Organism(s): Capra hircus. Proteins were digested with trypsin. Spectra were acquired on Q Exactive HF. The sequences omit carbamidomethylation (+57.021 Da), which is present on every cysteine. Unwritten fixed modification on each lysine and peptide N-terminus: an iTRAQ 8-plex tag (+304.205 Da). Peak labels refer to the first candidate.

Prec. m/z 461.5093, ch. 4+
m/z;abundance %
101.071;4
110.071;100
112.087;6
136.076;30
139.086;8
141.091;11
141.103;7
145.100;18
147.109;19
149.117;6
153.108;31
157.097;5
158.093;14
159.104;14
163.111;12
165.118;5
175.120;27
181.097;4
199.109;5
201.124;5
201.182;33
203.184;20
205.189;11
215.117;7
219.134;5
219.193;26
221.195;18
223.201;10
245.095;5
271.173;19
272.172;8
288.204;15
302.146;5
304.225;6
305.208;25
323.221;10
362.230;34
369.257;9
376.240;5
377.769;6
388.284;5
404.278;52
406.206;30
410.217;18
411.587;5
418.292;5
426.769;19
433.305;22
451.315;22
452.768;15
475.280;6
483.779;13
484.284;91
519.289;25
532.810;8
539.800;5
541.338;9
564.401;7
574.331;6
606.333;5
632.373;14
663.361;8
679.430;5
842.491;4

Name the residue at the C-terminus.
Residue: arginine (R).

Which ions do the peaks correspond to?
175.120	y1+ +R
406.206	y4+ +SSG
519.289	y5+ +L
632.373	y6+ +L
369.257	b1++ +K
426.769	b2++ +D
484.284	b3++ +D
532.810	b4++ +P
606.333	b5++ +M[+15.9949]
158.093	y1-NH3+
215.117	y2-NH3+
302.146	y3-NH3+
475.280	b3-H2O++
112.087	imm R-NH3

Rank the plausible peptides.
KDDPM[+15.9949]LLSSGR
Assignment confidence: 0.99

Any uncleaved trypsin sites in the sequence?
1 skipped, after K1.

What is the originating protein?
Protein-L-isoaspartate O-methyltransferase (PCMT1, A0A452G457), residues 183 to 193.

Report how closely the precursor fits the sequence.
The mass error is -2.7 ppm, as the calculated m/z is 461.5105.

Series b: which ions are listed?
b1, b2, b3, b4 and b5.